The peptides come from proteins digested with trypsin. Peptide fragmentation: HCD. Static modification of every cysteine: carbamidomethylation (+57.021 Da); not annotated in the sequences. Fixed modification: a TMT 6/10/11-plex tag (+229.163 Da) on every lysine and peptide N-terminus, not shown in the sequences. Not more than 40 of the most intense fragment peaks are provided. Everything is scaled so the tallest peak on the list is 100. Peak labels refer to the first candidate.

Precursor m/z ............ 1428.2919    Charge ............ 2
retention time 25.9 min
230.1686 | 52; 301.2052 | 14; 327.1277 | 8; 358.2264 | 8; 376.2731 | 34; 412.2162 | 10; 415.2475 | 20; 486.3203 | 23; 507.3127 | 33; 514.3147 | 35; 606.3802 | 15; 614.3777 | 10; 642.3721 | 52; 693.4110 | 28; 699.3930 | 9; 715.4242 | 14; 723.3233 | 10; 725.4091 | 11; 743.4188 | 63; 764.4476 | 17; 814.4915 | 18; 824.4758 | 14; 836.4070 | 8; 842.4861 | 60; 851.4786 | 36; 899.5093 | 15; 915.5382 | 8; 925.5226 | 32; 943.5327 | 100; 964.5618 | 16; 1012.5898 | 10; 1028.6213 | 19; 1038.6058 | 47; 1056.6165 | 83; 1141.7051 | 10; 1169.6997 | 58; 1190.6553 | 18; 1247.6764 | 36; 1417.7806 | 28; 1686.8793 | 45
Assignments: 943.5327 b8, 1056.6165 b9, 743.4188 b6, 842.4861 b7, 1169.6997 b10, 230.1686 tag ion, 642.3721 b5, 1038.6058 b9-18, 1686.8793 y15, 1247.6764 y10, 851.4786 y6, 514.3147 b4, 376.2731 y1, 507.3127 y2, 925.5226 b8-18, 1417.7806 y12, 693.4110 y4, 486.3203 a4, 415.2475 b3, 1028.6213 a9, 1190.6553 y9, 814.4915 a7, 764.4476 y5, 964.5618 y7, 606.3802 y3, 715.4242 a6, 824.4758 b7-18, 301.2052 b1, 725.4091 b6-18, 614.3777 a5, 1141.7051 a10, 327.1277 internal-PGDG, 915.5382 a8, 358.2264 b2
Proposed peptides:
#1 AGGVQTVTLIPGDGIGPEISASVMK: 0.99
PTMs: only the fixed ones | Molecular formula: C120[13C]8H217N29[15N]2O39S | Theoretical neutral mass: 2854.5880 Da | Bond coverage: 20 of 24 | Measured neutral mass: 2854.569 Da | Peptide ends: one end was not made by the enzyme | Order not shown by the fragments: P11-D13, G14-I15, P17-E18